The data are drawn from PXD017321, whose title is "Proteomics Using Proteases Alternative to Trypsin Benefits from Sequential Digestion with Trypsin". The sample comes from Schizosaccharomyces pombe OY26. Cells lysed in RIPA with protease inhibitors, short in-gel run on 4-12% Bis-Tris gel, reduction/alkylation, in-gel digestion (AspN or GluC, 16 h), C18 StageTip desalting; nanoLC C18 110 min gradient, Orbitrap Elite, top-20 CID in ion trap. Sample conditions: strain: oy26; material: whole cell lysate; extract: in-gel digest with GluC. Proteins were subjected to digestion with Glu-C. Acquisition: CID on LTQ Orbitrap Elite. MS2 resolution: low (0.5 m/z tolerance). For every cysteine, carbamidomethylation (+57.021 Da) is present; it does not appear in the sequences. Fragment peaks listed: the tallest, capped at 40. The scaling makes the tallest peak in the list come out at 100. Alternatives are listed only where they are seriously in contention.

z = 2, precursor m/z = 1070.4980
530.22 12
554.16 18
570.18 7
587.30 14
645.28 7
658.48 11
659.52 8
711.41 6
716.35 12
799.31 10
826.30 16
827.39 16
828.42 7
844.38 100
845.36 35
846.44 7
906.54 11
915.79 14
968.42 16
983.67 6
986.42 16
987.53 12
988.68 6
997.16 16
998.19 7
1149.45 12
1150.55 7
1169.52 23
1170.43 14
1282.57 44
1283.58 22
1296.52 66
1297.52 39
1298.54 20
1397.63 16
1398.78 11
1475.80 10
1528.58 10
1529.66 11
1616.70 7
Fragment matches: {"y11": 1296.52, "b5": 530.22, "b6": 645.28, "b7": 716.35, "b8": 844.38, "b11": 1169.52, "b12": 1282.57, "b13": 1397.63, "b14": 1528.58, "b18^2": 997.16, "y18-H2O^2": 968.42, "b8-H2O": 826.30, "b8-NH3": 827.39, "b8-NH3 isotope": 828.42, "b8 isotope": 845.36, "b11 isotope": 1170.43, "b12 isotope": 1283.58, "y11 isotope": 1297.52, "b13 isotope": 1398.78, "b14 isotope": 1529.66}
Putative peptide: WASGKDAQPDLLDMSTLYE
Estimated confidence: 99%
Close rivals: none close
Modifications: none; Calculated monoisotopic mass: 2138.9830 Da; Precursor error: -0.7 ppm; Protein: Coronin-like protein crn1 (crn1, O13923); Protein positions: 379-397; Protein's organism: Schizosaccharomyces pombe; Residues whose order the peaks leave open: W1-K5, P9-L11, S15-Y18